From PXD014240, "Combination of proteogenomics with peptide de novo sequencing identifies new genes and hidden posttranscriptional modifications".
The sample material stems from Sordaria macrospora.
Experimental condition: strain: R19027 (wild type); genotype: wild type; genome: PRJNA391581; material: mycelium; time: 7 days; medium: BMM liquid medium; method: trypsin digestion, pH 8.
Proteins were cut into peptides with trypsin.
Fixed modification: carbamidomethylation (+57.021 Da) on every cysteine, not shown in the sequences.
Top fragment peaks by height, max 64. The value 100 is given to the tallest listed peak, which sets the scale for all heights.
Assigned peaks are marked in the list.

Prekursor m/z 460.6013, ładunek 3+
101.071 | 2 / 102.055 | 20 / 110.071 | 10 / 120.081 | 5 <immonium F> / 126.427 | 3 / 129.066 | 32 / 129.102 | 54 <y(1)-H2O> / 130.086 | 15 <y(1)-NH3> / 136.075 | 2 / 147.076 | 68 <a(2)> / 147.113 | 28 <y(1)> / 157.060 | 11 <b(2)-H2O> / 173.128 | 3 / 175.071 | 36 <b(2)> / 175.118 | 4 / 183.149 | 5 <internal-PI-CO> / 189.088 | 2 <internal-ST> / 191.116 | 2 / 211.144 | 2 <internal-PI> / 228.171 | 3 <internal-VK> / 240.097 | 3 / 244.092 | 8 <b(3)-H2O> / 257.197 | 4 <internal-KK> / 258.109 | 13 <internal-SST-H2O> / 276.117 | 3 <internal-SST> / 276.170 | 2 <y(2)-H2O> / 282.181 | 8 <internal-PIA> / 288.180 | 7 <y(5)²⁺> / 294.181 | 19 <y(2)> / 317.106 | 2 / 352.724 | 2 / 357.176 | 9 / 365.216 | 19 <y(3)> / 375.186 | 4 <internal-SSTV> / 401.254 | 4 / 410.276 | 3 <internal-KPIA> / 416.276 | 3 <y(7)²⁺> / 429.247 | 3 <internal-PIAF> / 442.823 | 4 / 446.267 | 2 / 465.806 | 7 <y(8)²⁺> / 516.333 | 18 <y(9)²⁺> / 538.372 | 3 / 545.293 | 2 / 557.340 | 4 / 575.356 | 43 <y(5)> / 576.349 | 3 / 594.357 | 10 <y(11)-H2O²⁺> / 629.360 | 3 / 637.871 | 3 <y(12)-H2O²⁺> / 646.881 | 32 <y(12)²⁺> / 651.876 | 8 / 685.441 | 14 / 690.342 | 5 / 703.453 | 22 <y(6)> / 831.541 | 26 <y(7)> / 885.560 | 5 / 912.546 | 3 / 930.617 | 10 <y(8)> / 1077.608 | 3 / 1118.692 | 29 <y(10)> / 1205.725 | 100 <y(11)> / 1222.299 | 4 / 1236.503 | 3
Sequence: SSSSTVKKPIAFK
Confidence in the match: 0.99
Modifications: none; Formula: C62H106N16O19; Calculated monoisotopic mass: 1378.7820 Da; Share of listed intensity explained: 79%; Bond coverage: 11 of 12; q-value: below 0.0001; Protein match: Uncharacterized protein (SMACR_07182, A0A8S8ZNW8); Location: 92-104; Residues whose order the peaks leave open: P9-I10